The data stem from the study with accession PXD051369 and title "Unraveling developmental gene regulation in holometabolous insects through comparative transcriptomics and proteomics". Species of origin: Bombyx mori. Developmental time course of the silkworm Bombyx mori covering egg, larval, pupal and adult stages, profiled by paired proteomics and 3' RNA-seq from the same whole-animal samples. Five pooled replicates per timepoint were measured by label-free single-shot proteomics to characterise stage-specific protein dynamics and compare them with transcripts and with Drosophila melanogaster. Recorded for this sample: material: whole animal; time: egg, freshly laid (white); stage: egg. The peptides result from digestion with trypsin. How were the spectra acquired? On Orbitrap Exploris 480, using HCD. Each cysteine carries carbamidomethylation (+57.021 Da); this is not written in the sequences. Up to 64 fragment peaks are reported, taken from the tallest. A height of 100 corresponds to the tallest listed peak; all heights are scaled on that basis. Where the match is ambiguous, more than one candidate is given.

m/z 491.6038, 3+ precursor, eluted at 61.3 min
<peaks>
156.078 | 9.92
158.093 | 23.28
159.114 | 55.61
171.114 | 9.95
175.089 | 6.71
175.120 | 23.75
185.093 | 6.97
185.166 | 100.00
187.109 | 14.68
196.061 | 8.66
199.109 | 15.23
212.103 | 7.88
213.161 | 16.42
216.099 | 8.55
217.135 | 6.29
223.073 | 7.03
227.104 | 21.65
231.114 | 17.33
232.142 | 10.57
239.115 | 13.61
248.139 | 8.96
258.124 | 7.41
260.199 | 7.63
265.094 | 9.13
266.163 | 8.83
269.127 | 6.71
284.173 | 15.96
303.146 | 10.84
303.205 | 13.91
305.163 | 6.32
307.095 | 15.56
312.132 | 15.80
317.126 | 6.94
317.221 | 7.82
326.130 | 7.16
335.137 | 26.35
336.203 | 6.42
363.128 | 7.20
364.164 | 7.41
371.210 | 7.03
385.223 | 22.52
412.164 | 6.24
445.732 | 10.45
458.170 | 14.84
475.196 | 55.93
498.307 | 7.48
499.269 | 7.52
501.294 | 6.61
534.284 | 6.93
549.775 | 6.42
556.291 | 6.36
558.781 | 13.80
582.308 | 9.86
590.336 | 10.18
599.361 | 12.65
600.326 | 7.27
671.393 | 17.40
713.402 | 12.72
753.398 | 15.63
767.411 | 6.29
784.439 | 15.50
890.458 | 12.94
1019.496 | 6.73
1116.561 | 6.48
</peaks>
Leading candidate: QFIQTAANTITHK
Reliability: 99%
PTMs: none; Molecular formula: C65H105N19O20; Monoisotopic mass: 1471.7783 Da; Mass error: +7.6 ppm; Intensity explained: 18%; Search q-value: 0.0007; Precursor neutral mass: 1471.790 Da; Order not fixed by the main ion series: Q1-A6, H12-K13
Assignments:
<peaks>
156.078 | 9.92 ?
158.093 | 23.28 ?
159.114 | 55.61 ?
171.114 | 9.95 ?
175.089 | 6.71 ?
175.120 | 23.75 ?
185.093 | 6.97 ?
185.166 | 100.00 ?
187.109 | 14.68 ?
196.061 | 8.66 ?
199.109 | 15.23 ?
212.103 | 7.88 ?
213.161 | 16.42 ?
216.099 | 8.55 ?
217.135 | 6.29 ?
223.073 | 7.03 ?
227.104 | 21.65 ?
231.114 | 17.33 ?
232.142 | 10.57 ?
239.115 | 13.61 ?
248.139 | 8.96 a2
258.124 | 7.41 b2-H2O
260.199 | 7.63 ?
265.094 | 9.13 ?
266.163 | 8.83 y2-H2O
269.127 | 6.71 ?
284.173 | 15.96 y2
303.146 | 10.84 ?
303.205 | 13.91 ?
305.163 | 6.32 ?
307.095 | 15.56 ?
312.132 | 15.80 ?
317.126 | 6.94 ?
317.221 | 7.82 ?
326.130 | 7.16 ?
335.137 | 26.35 ?
336.203 | 6.42 ?
363.128 | 7.20 ?
364.164 | 7.41 ?
371.210 | 7.03 b3-H2O
385.223 | 22.52 y3
412.164 | 6.24 ?
445.732 | 10.45 ?
458.170 | 14.84 ?
475.196 | 55.93 ?
498.307 | 7.48 y4
499.269 | 7.52 b4-H2O
501.294 | 6.61 ?
534.284 | 6.93 y10-NH3²⁺
549.775 | 6.42 ?
556.291 | 6.36 ?
558.781 | 13.80 ?
582.308 | 9.86 ?
590.336 | 10.18 y11-H2O²⁺
599.361 | 12.65 y5
600.326 | 7.27 b5-H2O
671.393 | 17.40 ?
713.402 | 12.72 y6
753.398 | 15.63 ?
767.411 | 6.29 y7-NH3
784.439 | 15.50 y7
890.458 | 12.94 ?
1019.496 | 6.73 ?
1116.561 | 6.48 ?
</peaks>